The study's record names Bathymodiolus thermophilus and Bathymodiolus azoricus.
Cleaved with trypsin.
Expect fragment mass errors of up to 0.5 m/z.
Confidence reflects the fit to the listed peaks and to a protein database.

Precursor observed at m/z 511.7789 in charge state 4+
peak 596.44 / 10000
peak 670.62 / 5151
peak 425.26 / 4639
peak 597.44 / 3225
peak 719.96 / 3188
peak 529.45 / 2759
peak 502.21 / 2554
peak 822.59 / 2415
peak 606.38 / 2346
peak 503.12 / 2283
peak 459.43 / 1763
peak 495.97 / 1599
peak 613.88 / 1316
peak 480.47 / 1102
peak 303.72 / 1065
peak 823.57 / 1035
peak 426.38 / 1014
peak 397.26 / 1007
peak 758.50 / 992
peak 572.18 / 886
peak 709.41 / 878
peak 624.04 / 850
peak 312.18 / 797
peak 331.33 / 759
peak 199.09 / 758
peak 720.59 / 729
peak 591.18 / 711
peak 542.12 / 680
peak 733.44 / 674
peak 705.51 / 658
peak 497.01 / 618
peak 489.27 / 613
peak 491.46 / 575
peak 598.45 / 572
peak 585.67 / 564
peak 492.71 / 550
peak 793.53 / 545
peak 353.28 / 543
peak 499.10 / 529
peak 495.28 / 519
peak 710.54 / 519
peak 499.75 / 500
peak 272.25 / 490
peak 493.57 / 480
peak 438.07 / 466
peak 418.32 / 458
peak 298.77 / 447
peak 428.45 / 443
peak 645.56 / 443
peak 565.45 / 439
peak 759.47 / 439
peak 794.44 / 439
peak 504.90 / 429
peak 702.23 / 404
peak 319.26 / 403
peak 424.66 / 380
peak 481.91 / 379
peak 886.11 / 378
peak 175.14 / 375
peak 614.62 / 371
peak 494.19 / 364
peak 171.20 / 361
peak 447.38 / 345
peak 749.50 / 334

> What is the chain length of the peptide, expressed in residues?
Residues: 18.

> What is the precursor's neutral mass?
Neutral mass: 2043.086 Da; formula: (m/z − 1.00728) × 4.

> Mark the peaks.
175.14: y1 +R
331.33: y3 +GV
459.43: y4 +Q
606.38: y5 +M(ox)
303.72: y5 2+
705.51: y6 +V
481.91: y9 2+ +SGL
613.88: b11 2+
670.62: b12 2+ +L
719.96: b13 2+ +V
480.47: b13 3+
793.53: b14 2+ +M(ox)
529.45: b14 3+
572.18: b15 3+ +Q

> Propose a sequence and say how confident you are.
VRNELKDQVSGLVM(ox)QGVR
Probability: 99%
Other candidates: none

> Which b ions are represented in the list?
b11, b12, b13, b14 and b15.

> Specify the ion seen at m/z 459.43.
m/z 459.43 corresponds to y4, i.e. the last 4 residues (QGVR), charge 1+.

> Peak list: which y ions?
y1, y3, y4, y5, y6 and y9.

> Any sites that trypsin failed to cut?
After R2 and K6; 2 in total.